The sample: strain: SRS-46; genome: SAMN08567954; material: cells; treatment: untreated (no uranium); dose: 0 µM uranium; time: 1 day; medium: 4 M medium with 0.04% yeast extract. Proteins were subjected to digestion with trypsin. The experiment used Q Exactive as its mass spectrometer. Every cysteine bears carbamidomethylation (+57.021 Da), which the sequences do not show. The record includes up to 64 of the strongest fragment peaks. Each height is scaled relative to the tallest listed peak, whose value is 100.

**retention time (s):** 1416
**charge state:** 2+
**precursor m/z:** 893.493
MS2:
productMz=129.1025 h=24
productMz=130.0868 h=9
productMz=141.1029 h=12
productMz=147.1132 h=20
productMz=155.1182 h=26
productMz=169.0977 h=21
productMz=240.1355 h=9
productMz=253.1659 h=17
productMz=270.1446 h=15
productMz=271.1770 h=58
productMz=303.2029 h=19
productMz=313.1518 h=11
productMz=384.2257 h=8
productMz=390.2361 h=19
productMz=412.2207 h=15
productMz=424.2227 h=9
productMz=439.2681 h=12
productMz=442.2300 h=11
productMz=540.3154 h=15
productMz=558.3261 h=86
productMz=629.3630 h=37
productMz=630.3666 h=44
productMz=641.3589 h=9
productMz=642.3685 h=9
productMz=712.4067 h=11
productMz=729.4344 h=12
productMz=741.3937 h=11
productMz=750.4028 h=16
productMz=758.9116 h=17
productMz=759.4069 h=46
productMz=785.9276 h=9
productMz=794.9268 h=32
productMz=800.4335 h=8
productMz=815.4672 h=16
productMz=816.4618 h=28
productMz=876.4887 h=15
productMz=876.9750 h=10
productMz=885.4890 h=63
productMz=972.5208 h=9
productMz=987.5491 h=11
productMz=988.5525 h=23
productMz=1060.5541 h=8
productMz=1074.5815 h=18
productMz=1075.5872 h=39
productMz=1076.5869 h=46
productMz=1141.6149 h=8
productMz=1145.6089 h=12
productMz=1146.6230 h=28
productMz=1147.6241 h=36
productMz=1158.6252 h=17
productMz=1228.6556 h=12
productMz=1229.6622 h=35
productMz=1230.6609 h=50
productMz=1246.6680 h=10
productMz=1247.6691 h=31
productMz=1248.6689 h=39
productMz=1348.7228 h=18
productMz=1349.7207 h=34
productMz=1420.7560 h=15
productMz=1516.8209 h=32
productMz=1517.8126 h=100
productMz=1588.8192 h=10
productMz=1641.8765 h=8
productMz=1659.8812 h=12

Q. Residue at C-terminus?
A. The residue is lysine (K).

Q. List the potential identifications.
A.
#1 KAAPATTASTASVAPASGVK 0.99

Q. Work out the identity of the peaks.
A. 129.1025 y1-H2O | 130.0868 y1-NH3 | 147.1132 y1 | 240.1355 AAP internal | 253.1659 b3-H2O | 270.1446 PAT internal | 271.1770 b3 | 303.2029 y3 | 313.1518 PASG internal | 390.2361 y4 | 412.2207 PASGV internal | 439.2681 b5 | 442.2300 b10-NH3^2 | 540.3154 b6 | 558.3261 y6 | 629.3630 y7 | 641.3589 b7 | 712.4067 b8 | 815.4672 y9 | 987.5491 y11 | 1074.5815 y12 | 1145.6089 y13 | 1228.6556 b14 | 1246.6680 y14

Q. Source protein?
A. Histone H1 (hctB, A0A1Z3YNU5, Burkholderia cepacia), residues 186 to 205 (not unique: other genes encoding it, 12).

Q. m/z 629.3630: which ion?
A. At m/z 629.3630: y7, corresponding to the last 7 residues (APASGVK), charge 1+.